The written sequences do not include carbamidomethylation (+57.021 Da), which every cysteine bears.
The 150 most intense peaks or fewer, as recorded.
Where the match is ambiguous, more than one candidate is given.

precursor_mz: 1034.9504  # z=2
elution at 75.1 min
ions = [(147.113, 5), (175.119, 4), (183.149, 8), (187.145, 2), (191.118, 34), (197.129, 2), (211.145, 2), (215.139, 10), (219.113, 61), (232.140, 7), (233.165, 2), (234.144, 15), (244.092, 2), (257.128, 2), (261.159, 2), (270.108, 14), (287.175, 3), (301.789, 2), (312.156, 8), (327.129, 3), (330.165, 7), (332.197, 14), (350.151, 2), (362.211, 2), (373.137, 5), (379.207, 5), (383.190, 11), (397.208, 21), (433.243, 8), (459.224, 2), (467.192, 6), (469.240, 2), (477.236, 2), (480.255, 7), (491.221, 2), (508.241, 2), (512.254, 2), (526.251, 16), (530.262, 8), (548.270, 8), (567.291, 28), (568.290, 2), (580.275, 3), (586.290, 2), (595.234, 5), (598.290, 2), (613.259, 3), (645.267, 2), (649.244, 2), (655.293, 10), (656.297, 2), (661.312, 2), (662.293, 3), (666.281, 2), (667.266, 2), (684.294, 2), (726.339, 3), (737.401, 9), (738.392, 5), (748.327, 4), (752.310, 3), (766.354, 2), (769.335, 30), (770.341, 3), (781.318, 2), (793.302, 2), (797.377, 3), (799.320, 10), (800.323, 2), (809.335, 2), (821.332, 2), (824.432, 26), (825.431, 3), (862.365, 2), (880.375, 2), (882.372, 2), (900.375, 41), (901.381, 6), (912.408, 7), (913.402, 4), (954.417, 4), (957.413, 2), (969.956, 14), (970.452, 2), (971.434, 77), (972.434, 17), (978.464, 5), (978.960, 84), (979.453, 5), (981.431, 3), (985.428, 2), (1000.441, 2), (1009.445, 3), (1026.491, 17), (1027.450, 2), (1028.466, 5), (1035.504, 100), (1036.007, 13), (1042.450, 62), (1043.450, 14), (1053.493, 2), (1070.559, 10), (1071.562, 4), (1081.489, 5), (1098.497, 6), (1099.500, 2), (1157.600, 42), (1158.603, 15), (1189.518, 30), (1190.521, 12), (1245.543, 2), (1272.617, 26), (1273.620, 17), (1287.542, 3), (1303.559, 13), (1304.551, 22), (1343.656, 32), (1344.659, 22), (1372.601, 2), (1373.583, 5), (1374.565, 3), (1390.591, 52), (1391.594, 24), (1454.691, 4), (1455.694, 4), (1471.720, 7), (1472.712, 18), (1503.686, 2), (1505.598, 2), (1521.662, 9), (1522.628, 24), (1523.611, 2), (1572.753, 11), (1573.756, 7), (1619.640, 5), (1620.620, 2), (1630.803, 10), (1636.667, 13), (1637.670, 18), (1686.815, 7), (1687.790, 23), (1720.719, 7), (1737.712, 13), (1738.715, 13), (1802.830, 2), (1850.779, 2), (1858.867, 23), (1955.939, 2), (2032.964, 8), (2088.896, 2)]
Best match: AFLTDMSNFAAMNEEYSK, 99%
Mods: none
Chemical formula: C90H133N21O31S2
Precursor error: -2.7 ppm
Taxon: Sordaria macrospora
Precursor neutral mass: 2067.886 Da
Stretches of unproven order: A1-F2
Assignments:
* 147.113 = y1
* 187.145 = internal LT-CO
* 191.118 = a2
* 197.129 = internal LT-H2O
* 215.139 = internal LT
* 219.113 = b2
* 233.165 = internal FL-CO
* 234.144 = y2
* 244.092 = internal NE
* 261.159 = internal FL
* 312.156 = internal LTD-H2O
* 330.165 = internal LTD
* 332.197 = b3
* 373.137 = internal NEE
* 397.208 = y3
* 433.243 = b4
* 477.236 = internal FLTD
* 508.241 = y4-H2O
* 526.251 = y4
* 530.262 = b5-H2O
* 548.270 = b5
* 655.293 = y5
* 656.297 = y5 isotope
* 748.327 = b7-H2O
* 752.310 = y6-NH3
* 769.335 = y6
* 770.341 = y6 isotope
* 882.372 = y7-H2O
* 900.375 = y7
* 901.381 = y7 isotope
* 1009.445 = b9-H2O
* 1027.450 = b9
* 1042.450 = y9
* 1043.450 = y9 isotope
* 1098.497 = b10
* 1099.500 = b10 isotope
* 1189.518 = y10
* 1190.521 = y10 isotope
* 1303.559 = y11
* 1390.591 = y12
* 1391.594 = y12 isotope
* 1619.640 = y14-NH3
* 1636.667 = y14
* 1637.670 = y14 isotope
* 1737.712 = y15
* 1738.715 = y15 isotope
* 1850.779 = y16

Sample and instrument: The sample under study is from Sordaria macrospora. Recorded for this sample: strain: R19027 (wild type); genotype: wild type; genome: PRJNA391581; material: mycelium; time: 7 days; medium: BMM liquid medium; method: trypsin digestion, pH 8. Proteolysis was carried out with trypsin.